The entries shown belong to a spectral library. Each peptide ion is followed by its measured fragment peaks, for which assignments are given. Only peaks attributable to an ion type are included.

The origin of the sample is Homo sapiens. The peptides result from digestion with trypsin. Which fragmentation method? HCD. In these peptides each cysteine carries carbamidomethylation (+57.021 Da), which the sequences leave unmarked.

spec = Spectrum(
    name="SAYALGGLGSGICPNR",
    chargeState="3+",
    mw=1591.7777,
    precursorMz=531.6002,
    data={131.082: (27, "a2"), 133.043: (17, "imm(C(cam))"), 136.076: (69, "imm(Y)"), 159.077: (17, "b2"), 175.119: (29, "y1"), 193.611: (7, "y3++"), 228.134: (19, "int LGG"), 273.626: (15, "y4++"), 299.173: (11, "int ALGG"), 322.140: (21, "b3"), 330.167: (5, "y5++"), 341.218: (9, "int LGGL"), 369.187: (10, "y3-NH3"), 375.166: (7, "b4-H2O"), 386.215: (66, "y3"), 393.177: (15, "b4"), 529.219: (8, "y4-NH3"), 535.265: (5, "y11-H2O++"), 546.246: (100, "y4"), 592.307: (6, "a7"), 602.292: (7, "b7-H2O"), 620.300: (9, "b7"), 659.331: (15, "y5"), 716.352: (29, "y6"), 803.384: (18, "y7"), 842.392: (7, "y8-H2O"), 860.406: (43, "y8")}
)
Posterior probability: 99%